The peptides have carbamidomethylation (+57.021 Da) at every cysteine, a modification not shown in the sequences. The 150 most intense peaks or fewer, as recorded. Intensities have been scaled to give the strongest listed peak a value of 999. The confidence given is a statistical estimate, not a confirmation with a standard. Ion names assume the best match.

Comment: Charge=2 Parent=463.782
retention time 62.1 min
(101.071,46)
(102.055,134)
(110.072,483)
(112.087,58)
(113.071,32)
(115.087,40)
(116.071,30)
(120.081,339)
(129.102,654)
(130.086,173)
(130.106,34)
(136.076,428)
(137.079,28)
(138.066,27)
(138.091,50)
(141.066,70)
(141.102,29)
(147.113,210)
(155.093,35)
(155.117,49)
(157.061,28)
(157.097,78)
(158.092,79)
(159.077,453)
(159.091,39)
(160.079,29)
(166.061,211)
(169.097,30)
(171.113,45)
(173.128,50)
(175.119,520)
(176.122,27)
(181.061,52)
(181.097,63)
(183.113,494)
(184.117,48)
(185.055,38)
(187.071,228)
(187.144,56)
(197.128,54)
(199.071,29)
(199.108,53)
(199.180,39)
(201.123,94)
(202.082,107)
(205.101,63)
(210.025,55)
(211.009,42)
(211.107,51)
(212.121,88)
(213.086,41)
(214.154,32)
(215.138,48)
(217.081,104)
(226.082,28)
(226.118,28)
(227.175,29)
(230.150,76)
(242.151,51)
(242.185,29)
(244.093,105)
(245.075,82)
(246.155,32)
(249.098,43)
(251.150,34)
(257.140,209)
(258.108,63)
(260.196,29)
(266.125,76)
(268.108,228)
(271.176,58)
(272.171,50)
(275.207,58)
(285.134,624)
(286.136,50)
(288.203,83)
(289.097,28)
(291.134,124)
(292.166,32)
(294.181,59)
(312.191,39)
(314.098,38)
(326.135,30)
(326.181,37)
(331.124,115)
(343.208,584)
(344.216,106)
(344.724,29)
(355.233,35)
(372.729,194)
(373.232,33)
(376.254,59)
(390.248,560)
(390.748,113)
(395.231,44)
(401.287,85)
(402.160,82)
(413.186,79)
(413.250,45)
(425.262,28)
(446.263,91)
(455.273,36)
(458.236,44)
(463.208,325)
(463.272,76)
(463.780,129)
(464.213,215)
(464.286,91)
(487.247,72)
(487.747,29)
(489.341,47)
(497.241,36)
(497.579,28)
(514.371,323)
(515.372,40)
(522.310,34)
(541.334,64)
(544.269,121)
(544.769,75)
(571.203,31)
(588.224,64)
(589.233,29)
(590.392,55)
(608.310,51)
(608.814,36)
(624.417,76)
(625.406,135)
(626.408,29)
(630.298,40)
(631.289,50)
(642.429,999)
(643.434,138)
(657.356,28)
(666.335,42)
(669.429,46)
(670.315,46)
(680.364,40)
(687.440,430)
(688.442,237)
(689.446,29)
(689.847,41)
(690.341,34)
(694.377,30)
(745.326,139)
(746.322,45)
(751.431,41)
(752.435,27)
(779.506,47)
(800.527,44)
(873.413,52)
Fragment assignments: y_1 +R (175.119) | y_2 +L (288.203) | y_3 +I (401.287) | y_4 +L (514.371) | y_5 +Q (642.429) | y_6(2+) +H (390.248) | b_2 +FH (285.134) | y_1-NH3 (158.092) | y_2-NH3 (271.176) | y_5-NH3 (625.406) | a_2 (257.140) | prec-NH3(2+) (455.273) | prec(2+) (463.780) | int(QLI) (355.233) | immonium Q (101.071) | immonium H (110.072) | immonium R-NH3 (112.087) | immonium F (120.081) | y_1+i (176.122) | b_2+i (286.136) | y_6(2+)+i (390.748) | y_4+i (515.372) | y_5-NH3+i (626.408) | y_5+i (643.434)
Assignment: FHQLILR (confidence 99%)
Mods: none; Molecular formula: C44H71N13O9; Explained intensity: 32%; Bond coverage: 6 of 6; Species: Mus musculus; Observed mass: 925.549 Da; Stretches of unproven order: none
Another precursor seems to contribute: DAASNEIPTLTKK/3 at m/z 463.25, with y_1 (147.113) | b_2 (187.071) | b_3 (258.108) | y_2 (275.207) | y_3 (376.254) | y_4 (489.341) | b_6 (588.224) | y_6 (687.440) | y_7 (800.527)

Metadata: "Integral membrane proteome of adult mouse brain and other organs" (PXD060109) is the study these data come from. The sample originates from Mus musculus. The sample: genotype: wild type; material: forebrain; extract: integral membrane fraction (carbonate-extracted); time: adult. The digesting enzyme was trypsin.